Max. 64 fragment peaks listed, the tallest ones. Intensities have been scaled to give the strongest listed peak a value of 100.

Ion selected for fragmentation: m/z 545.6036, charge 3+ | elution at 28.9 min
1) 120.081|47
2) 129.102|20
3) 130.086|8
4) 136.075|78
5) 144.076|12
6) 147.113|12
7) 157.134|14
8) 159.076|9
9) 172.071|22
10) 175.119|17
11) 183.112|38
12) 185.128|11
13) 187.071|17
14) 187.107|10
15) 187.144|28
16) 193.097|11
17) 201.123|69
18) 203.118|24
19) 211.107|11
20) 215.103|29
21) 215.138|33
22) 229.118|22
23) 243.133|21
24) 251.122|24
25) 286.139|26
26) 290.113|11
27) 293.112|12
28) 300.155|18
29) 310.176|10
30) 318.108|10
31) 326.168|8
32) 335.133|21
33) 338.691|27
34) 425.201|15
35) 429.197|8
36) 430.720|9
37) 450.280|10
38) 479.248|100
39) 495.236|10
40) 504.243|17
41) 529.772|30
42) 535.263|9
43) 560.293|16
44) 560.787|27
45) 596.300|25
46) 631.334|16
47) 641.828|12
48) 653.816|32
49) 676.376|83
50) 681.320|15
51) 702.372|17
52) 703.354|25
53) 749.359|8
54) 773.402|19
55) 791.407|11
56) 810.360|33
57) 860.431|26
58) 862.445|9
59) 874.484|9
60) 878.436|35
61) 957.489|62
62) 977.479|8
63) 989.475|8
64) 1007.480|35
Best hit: NGYELTPSAAAHFTR (very strong, 99%)
Mods: none
Molecular formula: C72H107N21O23
Theoretical neutral mass: 1633.7849 Da
Precursor mass error: +2.5 ppm
Share of listed intensity explained: 39%
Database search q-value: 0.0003
Order taken from the database: N1-G2, E4-L5, H12-T14
Ions assigned: y9++ at 479.248 | Y immonium at 136.075 | y9 at 957.489 | F immonium at 120.081 | y10++ at 529.772 | internal-TPS at 286.139 | y8 at 860.431 | y3-H2O++ at 203.118 | b2 at 172.071 | b3 at 335.133 | y7 at 773.402 | y6 at 702.372 | y1 at 175.119 | y4 at 560.293 | y5 at 631.334 | a2 at 144.076 | y12-H2O++ at 641.828 | b3-NH3 at 318.108 | y8++ at 430.720 | internal-PSAAAH at 535.263
Another precursor seems to contribute: EVVDALESDPEFRK, 3+, precursor 545.27. Ions: y1 at 147.113 | b2 at 229.118 | y3 at 450.280 | y5 at 676.376 | y6 at 791.407 | y7 at 878.436 | y8 at 1007.480

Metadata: Conditions of this sample: material: salivary glands (mature females); extract: soluble protein, trypsin digest. Protease used: trypsin. Instrument of acquisition: Q Exactive Plus.